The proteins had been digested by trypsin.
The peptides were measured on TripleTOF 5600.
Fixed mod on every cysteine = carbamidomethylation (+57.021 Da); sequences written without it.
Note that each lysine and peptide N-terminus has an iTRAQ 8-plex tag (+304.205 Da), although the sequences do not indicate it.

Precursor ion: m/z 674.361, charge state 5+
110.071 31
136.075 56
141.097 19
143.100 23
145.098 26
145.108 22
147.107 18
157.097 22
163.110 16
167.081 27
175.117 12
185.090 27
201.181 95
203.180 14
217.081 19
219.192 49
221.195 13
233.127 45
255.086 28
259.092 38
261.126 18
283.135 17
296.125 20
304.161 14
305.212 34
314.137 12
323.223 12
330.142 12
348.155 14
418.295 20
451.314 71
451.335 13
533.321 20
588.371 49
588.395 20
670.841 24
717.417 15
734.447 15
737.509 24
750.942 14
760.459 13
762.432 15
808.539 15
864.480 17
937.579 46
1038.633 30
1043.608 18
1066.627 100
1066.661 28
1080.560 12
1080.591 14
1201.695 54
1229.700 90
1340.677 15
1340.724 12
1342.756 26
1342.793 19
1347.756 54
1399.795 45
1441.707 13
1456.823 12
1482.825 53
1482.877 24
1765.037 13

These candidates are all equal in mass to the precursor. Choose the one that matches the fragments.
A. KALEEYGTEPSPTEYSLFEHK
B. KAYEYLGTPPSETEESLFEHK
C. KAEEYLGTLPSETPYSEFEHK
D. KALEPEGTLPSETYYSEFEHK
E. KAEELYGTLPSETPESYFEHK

Option C: KAEEYLGTLPSETPYSEFEHK.

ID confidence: 0.99
Marked peaks:
1066.63: b4
1229.70: b5
451.31: y1
136.08: Y immonium
1201.70: a5
1482.83: b8-H2O
588.37: y2
937.58: b3
1399.80: b7
305.21: tag ion
110.07: H immonium
1038.63: a4
670.84: y8++
737.51: b1
1342.79: b6
864.48: y4
808.54: b2
717.42: y3
1340.68: y8
750.94: b8++
348.16: internal PYS
1441.71: y9
1080.56: y6
330.14: internal PYS-H2O